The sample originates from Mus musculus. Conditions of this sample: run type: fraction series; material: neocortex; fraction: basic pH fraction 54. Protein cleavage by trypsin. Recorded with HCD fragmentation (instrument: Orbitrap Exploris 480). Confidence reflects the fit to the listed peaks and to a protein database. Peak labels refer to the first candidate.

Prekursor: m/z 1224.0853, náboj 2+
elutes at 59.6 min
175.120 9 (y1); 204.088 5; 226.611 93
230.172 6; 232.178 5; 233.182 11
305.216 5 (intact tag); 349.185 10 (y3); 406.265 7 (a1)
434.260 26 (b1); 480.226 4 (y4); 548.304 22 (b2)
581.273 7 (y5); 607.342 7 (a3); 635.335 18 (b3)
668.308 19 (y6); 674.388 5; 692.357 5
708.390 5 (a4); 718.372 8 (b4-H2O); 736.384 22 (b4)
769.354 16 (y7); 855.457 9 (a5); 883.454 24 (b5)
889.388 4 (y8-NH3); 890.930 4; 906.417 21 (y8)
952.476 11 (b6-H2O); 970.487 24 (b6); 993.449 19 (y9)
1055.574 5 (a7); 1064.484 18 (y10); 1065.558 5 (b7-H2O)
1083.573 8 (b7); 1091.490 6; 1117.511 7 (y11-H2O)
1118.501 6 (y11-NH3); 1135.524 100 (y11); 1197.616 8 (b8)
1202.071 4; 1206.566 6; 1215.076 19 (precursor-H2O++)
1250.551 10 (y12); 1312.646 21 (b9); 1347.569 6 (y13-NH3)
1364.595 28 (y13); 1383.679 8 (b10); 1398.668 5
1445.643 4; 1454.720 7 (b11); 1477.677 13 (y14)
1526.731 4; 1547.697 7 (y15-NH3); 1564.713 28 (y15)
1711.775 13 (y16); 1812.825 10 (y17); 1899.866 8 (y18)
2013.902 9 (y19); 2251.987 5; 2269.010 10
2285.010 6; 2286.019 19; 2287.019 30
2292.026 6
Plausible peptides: {"[+304.2071]-ENSTFSINDAASHTSTMSSR": "99%"}
PTMs: a TMTpro tag on the N-terminus
Calculated mass: 2446.1355 Da
Precursor mass error: +8.4 ppm
Share of listed intensity explained: 73%
Source protein: Signal-induced proliferation-associated 1-like protein 1 (Sipa1l1, Q8C0T5)
Location: 1389-1408
Organism: Mus musculus
Precursor neutral mass: 2446.156 Da
Stretches of unproven order: none